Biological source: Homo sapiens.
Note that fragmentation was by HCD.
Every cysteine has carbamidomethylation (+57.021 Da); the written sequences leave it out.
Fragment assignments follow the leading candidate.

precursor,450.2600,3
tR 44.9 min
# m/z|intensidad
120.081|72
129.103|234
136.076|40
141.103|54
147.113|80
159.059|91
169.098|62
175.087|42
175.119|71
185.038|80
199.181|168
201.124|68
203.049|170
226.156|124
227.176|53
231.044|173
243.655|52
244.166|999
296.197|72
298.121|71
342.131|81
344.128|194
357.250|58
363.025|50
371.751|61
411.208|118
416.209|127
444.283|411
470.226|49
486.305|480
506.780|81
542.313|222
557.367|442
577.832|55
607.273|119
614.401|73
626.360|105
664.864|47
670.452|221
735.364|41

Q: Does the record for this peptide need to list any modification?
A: No modification to report.

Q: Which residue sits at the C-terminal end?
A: The residue is arginine (R).

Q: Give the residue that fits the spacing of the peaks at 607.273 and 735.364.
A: The gap is 128.091, which matches lysine (K), residue mass 128.095.

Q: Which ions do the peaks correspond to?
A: 175.12 = y1, 243.66 = y4++, 342.13 = internal-PED, 371.75 = y6++, 470.23 = internal-PEDK, 486.31 = y4, 542.31 = y9++, 577.83 = y10++, 607.27 = b6, 614.40 = y5, 626.36 = y11++, 735.36 = b7

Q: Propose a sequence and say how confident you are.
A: PPAPEDKKPLTR
ID confidence: firm
Runners-up: -

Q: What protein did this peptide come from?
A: Beta-arrestin-1 (ARRB1, P49407), residues 88 to 99.

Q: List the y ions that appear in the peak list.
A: y1, y4, y5, y6, y9, y10 and y11.

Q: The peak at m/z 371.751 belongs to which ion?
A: The ion observed at m/z 371.751 is y6++. It represents the last 6 residues (KKPLTR), charge 2+.